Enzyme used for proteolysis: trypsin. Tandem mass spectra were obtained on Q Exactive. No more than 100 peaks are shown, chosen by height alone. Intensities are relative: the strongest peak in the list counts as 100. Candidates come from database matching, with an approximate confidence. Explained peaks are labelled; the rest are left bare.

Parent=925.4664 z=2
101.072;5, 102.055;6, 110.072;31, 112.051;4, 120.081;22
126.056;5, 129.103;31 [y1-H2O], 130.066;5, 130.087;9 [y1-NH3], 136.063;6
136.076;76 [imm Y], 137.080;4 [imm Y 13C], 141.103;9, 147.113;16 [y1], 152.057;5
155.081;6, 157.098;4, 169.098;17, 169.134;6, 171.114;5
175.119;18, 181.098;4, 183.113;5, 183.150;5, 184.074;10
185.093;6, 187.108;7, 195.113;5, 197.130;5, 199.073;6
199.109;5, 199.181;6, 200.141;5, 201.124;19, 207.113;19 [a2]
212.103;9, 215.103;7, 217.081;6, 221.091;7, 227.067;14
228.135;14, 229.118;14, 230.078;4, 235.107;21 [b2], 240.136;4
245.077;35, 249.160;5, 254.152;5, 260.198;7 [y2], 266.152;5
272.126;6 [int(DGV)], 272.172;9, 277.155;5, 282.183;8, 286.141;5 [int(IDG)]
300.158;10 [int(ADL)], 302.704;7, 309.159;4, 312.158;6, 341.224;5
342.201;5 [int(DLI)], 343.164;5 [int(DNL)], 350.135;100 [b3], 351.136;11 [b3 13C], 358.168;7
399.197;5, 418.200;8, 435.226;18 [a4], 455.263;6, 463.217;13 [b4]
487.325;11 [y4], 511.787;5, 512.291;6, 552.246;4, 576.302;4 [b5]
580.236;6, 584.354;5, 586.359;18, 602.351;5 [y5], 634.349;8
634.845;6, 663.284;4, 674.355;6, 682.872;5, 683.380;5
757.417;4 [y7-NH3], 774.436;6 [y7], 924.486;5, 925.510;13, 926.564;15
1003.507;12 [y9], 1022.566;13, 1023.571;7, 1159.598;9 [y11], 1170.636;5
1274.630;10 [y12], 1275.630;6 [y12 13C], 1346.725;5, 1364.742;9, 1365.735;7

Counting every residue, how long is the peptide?
It has 17 residues.

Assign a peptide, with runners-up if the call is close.
YADLIDGVNDTADNLLK
Confidence: 99%

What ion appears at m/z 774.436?
It is y7 at m/z 774.436: the last 7 residues (TADNLLK), charge 1+.

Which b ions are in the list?
b2, b3, b4 and b5.

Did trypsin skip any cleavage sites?
It has none.